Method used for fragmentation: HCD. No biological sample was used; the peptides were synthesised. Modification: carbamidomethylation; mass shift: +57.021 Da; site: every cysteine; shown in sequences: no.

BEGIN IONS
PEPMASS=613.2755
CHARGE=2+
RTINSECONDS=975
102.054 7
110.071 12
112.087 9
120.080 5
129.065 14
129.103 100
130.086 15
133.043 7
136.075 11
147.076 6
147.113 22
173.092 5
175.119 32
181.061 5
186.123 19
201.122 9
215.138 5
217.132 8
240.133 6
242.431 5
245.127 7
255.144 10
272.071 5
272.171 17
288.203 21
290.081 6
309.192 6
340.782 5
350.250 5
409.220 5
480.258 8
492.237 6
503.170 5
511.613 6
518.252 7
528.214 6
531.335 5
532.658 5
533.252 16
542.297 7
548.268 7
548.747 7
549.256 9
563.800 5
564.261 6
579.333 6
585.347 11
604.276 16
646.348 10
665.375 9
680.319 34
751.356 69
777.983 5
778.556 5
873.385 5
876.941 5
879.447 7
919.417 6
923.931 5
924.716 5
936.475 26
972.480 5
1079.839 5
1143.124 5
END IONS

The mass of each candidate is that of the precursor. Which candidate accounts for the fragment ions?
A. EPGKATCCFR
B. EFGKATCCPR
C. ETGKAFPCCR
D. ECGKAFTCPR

Candidate D: ECGKAFTCPR. Matched b and y fragment ions: 2 for A, 3 for B, 2 for C and 8 for D.

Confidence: 99%
Peak labels: y6+ (751.36); y5+ (680.32); y1+ (175.12); y8+ (936.48); y2+ (272.17); y4+ (533.25); p-H2O++ (604.28); y2-NH3+ (255.14); Imm-R-NH3 (112.09); y7+ (879.45); Imm-C(cam) (133.04); a1+ (102.05); b2+ (290.08); Imm-F (120.08); b2-H2O+ (272.07)